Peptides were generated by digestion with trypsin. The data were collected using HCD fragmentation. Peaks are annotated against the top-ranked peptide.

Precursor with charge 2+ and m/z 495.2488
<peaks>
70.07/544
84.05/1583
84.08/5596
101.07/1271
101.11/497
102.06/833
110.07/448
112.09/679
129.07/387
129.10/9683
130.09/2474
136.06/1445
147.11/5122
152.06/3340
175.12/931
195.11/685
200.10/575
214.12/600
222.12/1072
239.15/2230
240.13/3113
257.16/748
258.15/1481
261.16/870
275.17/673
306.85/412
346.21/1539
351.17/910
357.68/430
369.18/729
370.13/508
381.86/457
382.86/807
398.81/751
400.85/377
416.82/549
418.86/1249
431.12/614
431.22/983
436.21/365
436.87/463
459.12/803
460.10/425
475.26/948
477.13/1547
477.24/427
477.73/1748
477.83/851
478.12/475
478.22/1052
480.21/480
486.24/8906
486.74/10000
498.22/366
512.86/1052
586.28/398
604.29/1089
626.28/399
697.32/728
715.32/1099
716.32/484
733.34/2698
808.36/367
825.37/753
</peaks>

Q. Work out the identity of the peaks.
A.
84.05,imm. E-H2O
84.08,imm. K-NH3
101.07,a1
101.11,imm. K
102.06,imm. E
129.10,y1-H2O
130.09,y1-NH3
147.11,y1
200.10,int(AQ)
239.15,b2-H2O
240.13,b2-NH3
257.16,b2
258.15,y2-NH3
275.17,y2
346.21,y3
369.18,b3-NH3
431.22,y7^2
475.26,y4
486.24,precursor-H2O^2
486.74,precursor-NH3^2
498.22,b4-NH3
604.29,y5
626.28,b5-H2O
697.32,b6-H2O
715.32,b6
716.32,y6-NH3
733.34,y6
825.37,b7-H2O

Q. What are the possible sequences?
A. QKEEEAQK - 99%

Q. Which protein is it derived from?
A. Protein FAM107B (FAM107B, Q9H098), residues 68 to 75.